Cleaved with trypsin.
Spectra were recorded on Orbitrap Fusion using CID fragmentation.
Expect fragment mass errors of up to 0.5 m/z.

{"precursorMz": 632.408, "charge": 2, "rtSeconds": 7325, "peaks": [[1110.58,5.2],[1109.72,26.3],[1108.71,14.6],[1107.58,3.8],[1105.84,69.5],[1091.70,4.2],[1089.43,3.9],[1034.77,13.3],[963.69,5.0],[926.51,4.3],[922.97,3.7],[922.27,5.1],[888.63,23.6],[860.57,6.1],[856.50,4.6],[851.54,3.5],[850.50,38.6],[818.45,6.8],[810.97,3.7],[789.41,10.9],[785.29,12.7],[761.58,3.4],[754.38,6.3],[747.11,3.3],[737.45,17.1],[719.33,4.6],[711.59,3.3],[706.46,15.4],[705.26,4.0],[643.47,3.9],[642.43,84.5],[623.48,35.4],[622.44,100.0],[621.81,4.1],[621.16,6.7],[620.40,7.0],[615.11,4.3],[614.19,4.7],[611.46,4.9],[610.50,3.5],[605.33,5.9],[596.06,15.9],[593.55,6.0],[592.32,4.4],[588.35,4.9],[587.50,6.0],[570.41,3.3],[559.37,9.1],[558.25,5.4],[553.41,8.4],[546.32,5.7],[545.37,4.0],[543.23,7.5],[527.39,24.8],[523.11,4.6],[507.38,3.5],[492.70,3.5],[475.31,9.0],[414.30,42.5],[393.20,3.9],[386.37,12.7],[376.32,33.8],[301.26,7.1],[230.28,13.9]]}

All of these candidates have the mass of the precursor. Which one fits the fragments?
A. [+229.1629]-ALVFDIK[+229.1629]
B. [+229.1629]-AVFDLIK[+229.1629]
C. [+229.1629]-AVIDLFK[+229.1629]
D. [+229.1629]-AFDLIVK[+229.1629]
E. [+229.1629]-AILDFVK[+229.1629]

(E)
The number of matched b and y ions is 6 for A, 4 for B, 5 for C, 7 for D and 12 for E.

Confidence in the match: secure
Peak annotations:
301.26  b1
376.32  y1
386.37  a2
414.30  b2
475.31  y2
527.39  b3
605.33  y3-NH3
622.44  y3
642.43  b4
643.47  b4 M+1
737.45  y4
789.41  b5
850.50  y5
851.54  y5 M+1
860.57  a6
888.63  b6
963.69  y6